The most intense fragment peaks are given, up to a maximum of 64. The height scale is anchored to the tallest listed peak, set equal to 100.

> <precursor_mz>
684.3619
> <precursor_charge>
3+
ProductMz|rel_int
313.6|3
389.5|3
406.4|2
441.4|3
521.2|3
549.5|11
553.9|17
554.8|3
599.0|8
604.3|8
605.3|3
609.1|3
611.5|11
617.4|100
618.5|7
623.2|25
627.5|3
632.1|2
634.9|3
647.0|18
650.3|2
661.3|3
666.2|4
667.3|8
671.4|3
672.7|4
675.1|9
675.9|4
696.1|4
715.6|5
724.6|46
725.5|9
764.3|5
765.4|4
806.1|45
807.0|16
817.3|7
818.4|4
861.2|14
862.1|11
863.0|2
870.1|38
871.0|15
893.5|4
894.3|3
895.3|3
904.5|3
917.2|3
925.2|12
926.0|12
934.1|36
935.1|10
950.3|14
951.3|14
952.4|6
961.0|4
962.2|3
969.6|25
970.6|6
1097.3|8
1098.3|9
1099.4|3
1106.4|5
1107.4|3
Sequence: IAQQYGGVKPEEMTKFPK (firm, 99%)
Formula: C93H147N23O27S; Theoretical neutral mass: 2050.0557 Da; Bonds covered: 9 of 17; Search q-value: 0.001; Protein: ATP synthase-coupling factor 6, mitochondrial (BEMITA_LOCUS10584, A0A9P0AHL8); Position in protein: 73-90; Organism: Bemisia tabaci; Observed mass: 2050.064 Da
Explained peaks: b4 at 441.4, y9²⁺ at 553.9, b5 at 604.3, b5 isotope at 605.3, y16³⁺ at 623.2, y17³⁺ at 647.0, b6 at 661.3, y12²⁺ at 696.1, y13²⁺ at 724.6, y14²⁺ at 806.1, b8 at 817.3, b8 isotope at 818.4, y15-H2O²⁺ at 861.2, y15²⁺ at 870.1, b16²⁺ at 904.5, y16-H2O²⁺ at 925.2, y16²⁺ at 934.1, y17²⁺ at 969.6, y9 at 1106.4, y9 isotope at 1107.4

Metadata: Sample species: Bemisia tabaci. The sample: material: whole adult insects; medium: cotton seedlings. Digestion was done with trypsin. Data acquired on LTQ Orbitrap Velos. Fragment tolerance: 0.5 m/z.